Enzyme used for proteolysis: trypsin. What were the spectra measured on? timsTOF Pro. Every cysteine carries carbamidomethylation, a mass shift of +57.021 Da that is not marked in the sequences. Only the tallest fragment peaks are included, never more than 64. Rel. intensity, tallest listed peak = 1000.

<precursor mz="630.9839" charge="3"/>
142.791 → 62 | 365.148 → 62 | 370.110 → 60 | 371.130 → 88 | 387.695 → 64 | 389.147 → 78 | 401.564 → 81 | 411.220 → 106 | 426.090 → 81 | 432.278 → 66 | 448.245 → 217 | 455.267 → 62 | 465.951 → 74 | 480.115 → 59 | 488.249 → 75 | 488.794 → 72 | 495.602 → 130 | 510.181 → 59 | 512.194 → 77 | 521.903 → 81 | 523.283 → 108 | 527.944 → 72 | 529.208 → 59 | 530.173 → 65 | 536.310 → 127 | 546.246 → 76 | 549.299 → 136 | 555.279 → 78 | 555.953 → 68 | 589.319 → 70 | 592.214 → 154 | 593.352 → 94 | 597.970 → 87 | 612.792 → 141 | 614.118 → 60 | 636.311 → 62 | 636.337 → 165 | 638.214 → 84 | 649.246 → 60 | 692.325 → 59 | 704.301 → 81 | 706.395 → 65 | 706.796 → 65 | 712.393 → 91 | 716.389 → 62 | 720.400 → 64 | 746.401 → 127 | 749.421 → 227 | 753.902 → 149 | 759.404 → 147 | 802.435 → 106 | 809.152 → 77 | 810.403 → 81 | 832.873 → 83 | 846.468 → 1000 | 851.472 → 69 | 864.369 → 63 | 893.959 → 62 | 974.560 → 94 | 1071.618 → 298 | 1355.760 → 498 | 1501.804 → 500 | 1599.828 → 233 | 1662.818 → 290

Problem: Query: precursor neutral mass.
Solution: The m/z less the proton mass (1.00728), all multiplied by 3, is 1889.930 Da.

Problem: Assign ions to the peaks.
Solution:
ion	m/z
y4	448.245
y5	549.299
y6	636.337
y7	749.421
y8	846.468
y9	974.560
y10	1071.618
y10 2+	536.310
y13	1355.760
y15	1662.818
b3	389.147
b5-CH4SO	529.208

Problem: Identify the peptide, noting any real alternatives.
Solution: DLCM[Oxidation]GNIPKPLSTATTR (secure)

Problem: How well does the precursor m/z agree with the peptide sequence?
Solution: Calculation gives m/z 630.9852, hence an error of -2.1 ppm.

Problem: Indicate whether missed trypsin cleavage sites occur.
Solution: None.